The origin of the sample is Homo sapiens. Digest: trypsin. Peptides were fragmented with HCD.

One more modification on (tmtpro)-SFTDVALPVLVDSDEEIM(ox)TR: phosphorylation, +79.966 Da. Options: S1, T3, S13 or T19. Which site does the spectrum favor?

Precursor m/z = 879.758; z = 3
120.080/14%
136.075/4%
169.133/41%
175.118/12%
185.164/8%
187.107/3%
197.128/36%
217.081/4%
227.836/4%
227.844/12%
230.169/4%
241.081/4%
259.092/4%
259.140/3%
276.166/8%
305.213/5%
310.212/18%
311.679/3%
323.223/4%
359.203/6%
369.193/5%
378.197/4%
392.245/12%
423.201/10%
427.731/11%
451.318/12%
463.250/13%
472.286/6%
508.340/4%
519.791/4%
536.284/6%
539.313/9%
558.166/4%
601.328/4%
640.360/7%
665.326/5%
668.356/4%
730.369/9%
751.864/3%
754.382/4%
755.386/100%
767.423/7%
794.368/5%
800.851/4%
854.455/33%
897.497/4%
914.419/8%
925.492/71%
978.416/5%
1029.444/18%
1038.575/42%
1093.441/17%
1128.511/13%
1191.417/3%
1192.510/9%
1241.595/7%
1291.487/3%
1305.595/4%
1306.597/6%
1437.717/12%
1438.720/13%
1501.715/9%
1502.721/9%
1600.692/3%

y2 at 276.166, y3 at 423.201 and y4 at 536.284 can be explained by S13 but not by T19. The signal assigned to b4 at 755.386, b6 at 925.492 and b7 at 1038.575 is compatible with S13 and not with T3. Ion(s) b4 at 755.386, b6 at 925.492 and b7 at 1038.575: match for S13, no match for S1. (tmtpro)-SFTDVALPVLVDS(ph)DEEIM(ox)TR, with S13 as the site.

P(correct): 0.99
Interpreted peaks:
  175.12 y1
  276.17 y2
  423.20 y3
  536.28 y4
  665.33 y5
  794.37 y6
  1191.42 y9
  392.25 b1
  539.31 b2
  640.36 b3
  755.39 b4
  854.46 b5
  925.49 b6
  1038.58 b7
  259.14 y2-NH3
  359.20 y3-CH4SO
  472.29 y4-CH4SO
  601.33 y5-CH4SO
  730.37 y6-CH4SO
  978.42 y8-H3PO4
  1093.44 y9-H3PO4
  1192.51 y10-H3PO4
  1305.60 y11-H3PO4
  1501.72 y13-H3PO4
  897.50 a6
  169.13 int PV-CO
  197.13 int PV
  217.08 int TD
  241.08 int EE-H2O
  259.09 int EE
  310.21 int LPV
  120.08 imm. F
  305.21 tag ion
  1306.60 y11-H3PO4 isotope
  1502.72 y13-H3PO4 isotope